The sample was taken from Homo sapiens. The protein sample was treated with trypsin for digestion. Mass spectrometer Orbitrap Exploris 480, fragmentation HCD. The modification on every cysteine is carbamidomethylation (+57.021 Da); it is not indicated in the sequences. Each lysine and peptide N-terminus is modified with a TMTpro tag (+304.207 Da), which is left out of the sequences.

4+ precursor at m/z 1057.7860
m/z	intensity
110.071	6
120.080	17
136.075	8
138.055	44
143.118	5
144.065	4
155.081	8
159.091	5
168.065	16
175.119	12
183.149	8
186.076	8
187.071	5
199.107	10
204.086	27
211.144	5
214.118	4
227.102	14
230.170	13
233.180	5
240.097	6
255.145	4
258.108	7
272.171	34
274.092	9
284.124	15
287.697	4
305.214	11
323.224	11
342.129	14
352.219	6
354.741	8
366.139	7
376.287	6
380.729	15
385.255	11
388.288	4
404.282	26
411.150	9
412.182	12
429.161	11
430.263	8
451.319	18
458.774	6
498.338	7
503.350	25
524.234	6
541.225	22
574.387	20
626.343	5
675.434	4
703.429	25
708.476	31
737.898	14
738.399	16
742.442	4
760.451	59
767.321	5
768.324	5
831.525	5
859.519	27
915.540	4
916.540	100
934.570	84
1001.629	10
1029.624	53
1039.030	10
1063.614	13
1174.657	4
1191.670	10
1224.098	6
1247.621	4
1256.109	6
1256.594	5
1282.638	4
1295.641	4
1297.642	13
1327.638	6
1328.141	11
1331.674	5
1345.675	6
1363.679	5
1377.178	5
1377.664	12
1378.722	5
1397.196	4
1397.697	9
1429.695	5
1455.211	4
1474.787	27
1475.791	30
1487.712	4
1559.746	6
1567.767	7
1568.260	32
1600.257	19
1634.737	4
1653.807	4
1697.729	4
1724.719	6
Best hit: VVAQ(deam)GVGIPEDSIFTM(ox)ADRGECVPGEQEPEPILIPR selected as M+1 (confidence 90%)
Elemental formula: C178[13C]7H297N45[15N]2O61S2
Monoisotopic mass: 4226.1200 Da
Matched intensity: 65%
Protein: Protein AMBP (AMBP, P02760)
Neutral mass: 4227.115 Da (M+1 peak)
Stretches of unproven order: P9-E21, P24-E26, P29-E30, P31-I32
Fragment annotation:
- immonium F, 120.080
- internal-PG, 155.081
- y1, 175.119
- internal-IP-CO, 183.149
- internal-Q(deam)G, 187.071
- internal-PE-CO, 199.107
- internal-IP, 211.144
- internal-GVG, 214.118
- internal-PE, 227.102
- internal-EQ-H2O, 240.097
- y2-NH3, 255.145
- internal-EQ, 258.108
- y2, 272.171
- internal-PGE, 284.124
- tag ion, 305.214
- internal-PED, 342.129
- y6^2, 354.741
- a1, 376.287
- y3, 385.255
- b1, 404.282
- internal-PGEQ, 412.182
- internal-PEDS, 429.161
- y4, 498.338
- b2, 503.350
- internal-PGEQE, 541.225
- b3, 574.387
- a4, 675.434
- b4, 703.429
- y6, 708.476
- y13^2, 737.898
- y13^2 13C, 738.399
- b5-H2O, 742.442
- b5, 760.451
- a6, 831.525
- b6, 859.519
- b7, 916.540
- y8, 934.570
- a8, 1001.629
- b8, 1029.624
- y9, 1063.614
- y10, 1191.670
- b21^2, 1247.621
- b22^2, 1327.638
- b22^2 13C, 1328.141
- b23^2, 1377.178
- y13, 1474.787
- y13 13C, 1475.791